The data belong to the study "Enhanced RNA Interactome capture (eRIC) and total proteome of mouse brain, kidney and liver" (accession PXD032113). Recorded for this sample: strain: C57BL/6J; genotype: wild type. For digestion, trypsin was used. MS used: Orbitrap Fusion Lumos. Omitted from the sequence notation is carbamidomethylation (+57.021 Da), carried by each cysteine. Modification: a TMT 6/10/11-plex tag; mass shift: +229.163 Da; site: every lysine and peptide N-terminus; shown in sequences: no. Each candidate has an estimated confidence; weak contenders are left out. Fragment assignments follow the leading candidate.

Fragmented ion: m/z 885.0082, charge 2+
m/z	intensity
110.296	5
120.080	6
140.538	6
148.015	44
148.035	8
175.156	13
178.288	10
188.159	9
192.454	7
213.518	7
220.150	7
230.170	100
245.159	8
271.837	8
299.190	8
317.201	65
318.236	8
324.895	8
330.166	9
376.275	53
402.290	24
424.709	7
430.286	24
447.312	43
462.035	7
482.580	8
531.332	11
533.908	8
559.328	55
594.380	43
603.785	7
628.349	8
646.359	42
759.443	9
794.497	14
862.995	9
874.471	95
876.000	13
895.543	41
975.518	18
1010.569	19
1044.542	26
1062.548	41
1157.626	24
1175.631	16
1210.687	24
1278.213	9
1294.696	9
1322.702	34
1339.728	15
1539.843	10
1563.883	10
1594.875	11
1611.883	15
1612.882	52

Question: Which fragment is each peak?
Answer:
376.275,y_1 +K
447.312,y_2 +A
594.380,y_3 +F
794.497,y_5 +SL
895.543,y_6 +T
1010.569,y_7 +D
1210.687,y_9 +SL
1339.728,y_10 +E
317.201,b_1 +S
430.286,b_2 +L
559.328,b_3 +E
646.359,b_4 +S
759.443,b_5 +L
874.471,b_6 +D
975.518,b_7 +T
1062.548,b_8 +S
1175.631,b_9 +L
1322.702,b_10 +F
628.349,b_4-H2O
1044.542,b_8-H2O
1157.626,b_9-H2O
402.290,a_2
531.332,a_3
876.000,precursor-H2O++
330.166,internal LES
120.080,Imm-F
230.170,intact tag

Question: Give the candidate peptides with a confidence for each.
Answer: {"SLESLDTSLFAK": "99%"}

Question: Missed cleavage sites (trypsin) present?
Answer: No site was missed.

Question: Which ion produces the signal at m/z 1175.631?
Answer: m/z 1175.631 is labelled b_9, which refers to the first 9 residues (SLESLDTSL), charge 1+.

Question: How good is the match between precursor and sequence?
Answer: That is an error of -0.3 ppm, since the calculated m/z is 885.0085.